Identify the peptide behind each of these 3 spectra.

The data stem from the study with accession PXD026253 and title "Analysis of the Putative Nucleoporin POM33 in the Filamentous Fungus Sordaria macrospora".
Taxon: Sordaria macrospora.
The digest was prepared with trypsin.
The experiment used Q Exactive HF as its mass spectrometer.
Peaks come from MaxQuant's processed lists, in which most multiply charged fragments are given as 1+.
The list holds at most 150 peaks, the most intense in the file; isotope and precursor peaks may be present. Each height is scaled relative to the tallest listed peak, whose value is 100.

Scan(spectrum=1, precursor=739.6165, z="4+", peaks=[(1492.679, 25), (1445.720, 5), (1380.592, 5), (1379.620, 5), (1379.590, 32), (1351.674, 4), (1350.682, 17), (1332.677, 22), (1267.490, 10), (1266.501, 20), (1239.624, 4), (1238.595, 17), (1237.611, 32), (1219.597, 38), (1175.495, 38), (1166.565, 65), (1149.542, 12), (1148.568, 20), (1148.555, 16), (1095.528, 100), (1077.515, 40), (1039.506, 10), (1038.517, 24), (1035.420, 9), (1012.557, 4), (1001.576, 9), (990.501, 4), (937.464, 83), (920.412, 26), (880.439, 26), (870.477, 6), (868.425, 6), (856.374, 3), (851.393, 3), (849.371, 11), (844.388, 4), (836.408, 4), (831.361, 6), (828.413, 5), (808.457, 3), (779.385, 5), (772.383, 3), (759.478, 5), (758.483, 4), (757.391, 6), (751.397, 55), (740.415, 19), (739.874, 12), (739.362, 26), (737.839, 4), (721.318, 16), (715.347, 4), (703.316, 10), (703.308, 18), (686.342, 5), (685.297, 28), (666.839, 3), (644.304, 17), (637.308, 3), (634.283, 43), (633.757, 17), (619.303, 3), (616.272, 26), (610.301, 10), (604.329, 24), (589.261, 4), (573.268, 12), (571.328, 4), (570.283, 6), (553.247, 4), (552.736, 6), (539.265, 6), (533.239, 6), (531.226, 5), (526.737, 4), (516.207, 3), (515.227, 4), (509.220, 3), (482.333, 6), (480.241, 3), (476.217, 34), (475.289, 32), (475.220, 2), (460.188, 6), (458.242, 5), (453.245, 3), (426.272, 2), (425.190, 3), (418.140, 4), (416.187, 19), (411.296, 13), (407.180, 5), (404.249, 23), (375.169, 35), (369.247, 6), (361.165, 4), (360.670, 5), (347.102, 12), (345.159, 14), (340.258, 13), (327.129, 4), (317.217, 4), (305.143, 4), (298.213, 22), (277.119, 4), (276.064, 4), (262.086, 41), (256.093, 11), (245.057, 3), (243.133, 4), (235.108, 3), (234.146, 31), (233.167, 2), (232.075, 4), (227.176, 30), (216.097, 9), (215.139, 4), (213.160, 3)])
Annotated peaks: 234.146 (y2) | 404.249 (y4) | 475.289 (y5) | 604.329 (y6) | 751.397 (y7) | 880.439 (y8) | 937.464 (y9) | 1038.517 (y10) | 1095.528 (y11) | 1166.565 (y12) | 1237.611 (y13) | 619.303 (y13(2+)) | 1350.682 (y14) | 262.086 (b2) | 375.169 (b3) | 476.217 (b4) | 533.239 (b5) | 634.283 (b6) | 721.318 (b7) | 849.371 (b8) | 920.412 (b9) | 1266.501 (b12) | 1379.590 (b13) | 1492.679 (b14) | 1077.515 (y11-18) | 539.265 (y11-18(2+)) | 1148.555 (y12-18) | 1149.542 (y12-17) | 1219.597 (y13-18) | 610.301 (y13-18(2+)) | 1332.677 (y14-18) | 666.839 (y14-18(2+)) | 245.057 (b2-17) | 515.227 (b5-18) | 516.207 (b5-17) | 570.283 (b6-64) | 616.272 (b6-18) | 703.308 (b7-18) | 831.361 (b8-18) | 215.139 (internal IT) | 216.097 (internal SQ) | 227.176 (internal IL) | 232.075 (internal C[+57.0215]A) | 276.064 (internal DC[+57.0215]) | 277.119 (internal EF) | 298.213 (internal AIL) | 340.258 (internal ILI) | 345.159 (internal C[+57.0215]AI) | 347.102 (internal ADC[+57.0215]) | 369.247 (internal IIAA) | 411.296 (internal AILI) | 418.140 (internal ADC[+57.0215]A) | 458.242 (internal C[+57.0215]AIL) | 460.188 (internal DC[+57.0215]AI) | 1351.674 (y14 isotope) | 1380.592 (b13 isotope)
Likeliest peptide: NM[+15.9949]ITGTSQADC[+57.0215]AILIIAAGTGEFEAGISK [confident]

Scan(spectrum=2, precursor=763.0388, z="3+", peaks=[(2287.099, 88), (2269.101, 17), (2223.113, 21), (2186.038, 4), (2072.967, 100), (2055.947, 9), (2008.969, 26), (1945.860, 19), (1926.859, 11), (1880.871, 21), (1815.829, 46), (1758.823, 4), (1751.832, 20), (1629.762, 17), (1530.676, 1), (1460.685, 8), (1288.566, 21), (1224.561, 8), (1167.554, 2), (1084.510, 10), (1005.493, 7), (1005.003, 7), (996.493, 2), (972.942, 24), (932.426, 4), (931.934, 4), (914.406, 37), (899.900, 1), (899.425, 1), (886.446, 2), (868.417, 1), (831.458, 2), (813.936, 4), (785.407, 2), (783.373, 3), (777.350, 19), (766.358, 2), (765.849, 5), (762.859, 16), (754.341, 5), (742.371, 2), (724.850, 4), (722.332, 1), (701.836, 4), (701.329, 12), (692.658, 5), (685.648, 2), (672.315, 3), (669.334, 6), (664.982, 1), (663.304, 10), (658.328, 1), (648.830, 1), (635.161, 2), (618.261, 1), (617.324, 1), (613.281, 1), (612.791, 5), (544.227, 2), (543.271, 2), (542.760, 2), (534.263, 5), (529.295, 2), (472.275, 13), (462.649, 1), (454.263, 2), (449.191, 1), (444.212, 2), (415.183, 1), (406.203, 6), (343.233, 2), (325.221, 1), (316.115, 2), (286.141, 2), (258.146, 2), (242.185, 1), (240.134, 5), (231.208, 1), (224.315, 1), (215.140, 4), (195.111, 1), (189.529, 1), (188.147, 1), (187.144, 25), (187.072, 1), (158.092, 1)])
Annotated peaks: 406.203 (y4) | 534.263 (y5) | 663.304 (y6) | 777.350 (y7) | 914.406 (y8) | 1084.510 (y10) | 542.760 (y10(2+)) | 1288.566 (y12) | 701.329 (y13(2+)) | 1530.676 (y14) | 765.849 (y14(2+)) | 1629.762 (y15) | 1758.823 (y16) | 1815.829 (y17) | 972.942 (y18(2+)) | 2072.967 (y19) | 2186.038 (y20) | 215.140 (b2) | 343.233 (b3) | 472.275 (b4) | 529.295 (b5) | 658.328 (b6) | 886.446 (b8) | 158.092 (y1-17) | 449.191 (y8-17(2+)) | 1167.554 (y11-64) | 1224.561 (y12-64) | 669.334 (y13-64(2+)) | 1751.832 (y17-64) | 899.900 (y17-17(2+)) | 1880.871 (y18-64) | 1926.859 (y18-18) | 2008.969 (y19-64) | 2055.947 (y19-17) | 325.221 (b3-18) | 454.263 (b4-18) | 868.417 (b16-18(2+)) | 187.144 (a2) | 2287.099 (p) | 187.072 (internal EG) | 240.134 (internal KE-18) | 242.185 (internal LK) | 258.146 (internal KE) | 286.141 (internal GEV) | 316.115 (internal EGE) | 415.183 (internal EGEV) | 444.212 (internal KEGE) | 188.147 (a2 isotope) | 701.836 (y13(2+) isotope)
Likeliest peptide: TLKEGEVEIGM[+15.9949]GIHNEQGSSR [confident]

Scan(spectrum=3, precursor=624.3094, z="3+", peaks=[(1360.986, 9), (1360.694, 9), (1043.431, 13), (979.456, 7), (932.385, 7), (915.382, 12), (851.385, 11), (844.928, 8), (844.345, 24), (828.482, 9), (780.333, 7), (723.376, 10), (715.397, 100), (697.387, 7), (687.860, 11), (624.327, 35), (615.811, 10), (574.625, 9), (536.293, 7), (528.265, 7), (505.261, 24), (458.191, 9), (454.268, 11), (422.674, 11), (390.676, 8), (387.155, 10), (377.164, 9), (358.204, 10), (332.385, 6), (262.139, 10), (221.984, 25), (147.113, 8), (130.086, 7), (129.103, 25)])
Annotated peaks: 147.113 (y1) | 262.139 (y2) | 377.164 (y3) | 505.261 (y4) | 715.397 (y6) | 358.204 (y6(2+)) | 828.482 (y7) | 387.155 (b8(2+)) | 844.345 (b9) | 422.674 (b9(2+)) | 915.382 (b10) | 458.191 (b10(2+)) | 1043.431 (b11) | 130.086 (y1-17) | 697.387 (y6-18) | 851.385 (b10-64) | 129.103 (a2) | 454.268 (internal PIKD)
Likeliest peptide: GVHAM[+15.9949]GGM[+15.9949]AAQIPIKDDK [confident]